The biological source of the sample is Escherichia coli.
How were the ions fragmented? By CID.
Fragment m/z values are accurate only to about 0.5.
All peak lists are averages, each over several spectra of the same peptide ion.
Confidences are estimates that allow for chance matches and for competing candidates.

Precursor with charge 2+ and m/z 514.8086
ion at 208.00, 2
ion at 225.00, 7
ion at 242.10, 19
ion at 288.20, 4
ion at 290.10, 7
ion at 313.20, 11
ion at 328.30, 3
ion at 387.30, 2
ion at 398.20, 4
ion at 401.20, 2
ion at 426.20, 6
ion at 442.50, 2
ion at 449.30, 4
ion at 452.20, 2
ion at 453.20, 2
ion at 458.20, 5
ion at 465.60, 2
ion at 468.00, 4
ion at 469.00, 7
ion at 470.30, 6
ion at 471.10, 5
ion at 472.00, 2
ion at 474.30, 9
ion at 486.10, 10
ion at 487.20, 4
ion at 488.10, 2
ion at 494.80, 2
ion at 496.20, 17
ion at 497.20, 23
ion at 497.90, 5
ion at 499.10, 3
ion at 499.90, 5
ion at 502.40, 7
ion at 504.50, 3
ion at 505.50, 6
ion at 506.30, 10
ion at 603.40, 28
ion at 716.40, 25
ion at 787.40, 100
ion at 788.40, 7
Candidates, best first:
- LQAIESVIR: confident, 99%
Molecular formula: C45H81N13O14
Theoretical neutral mass: 1027.6026 Da
Matched intensity: 56%
Backbone bonds with an ion: 6 of 8
Protein's organism: Escherichia coli
Order not fixed by the main ion series: L1-Q2, I8-R9
Labelled peaks: y7 = 787.40, y5 = 603.40, y6 = 716.40, b2 = 242.10, b3 = 313.20, y4 = 474.30, y7 13C = 788.40, b4 = 426.20, y2 = 288.20, y3 = 387.30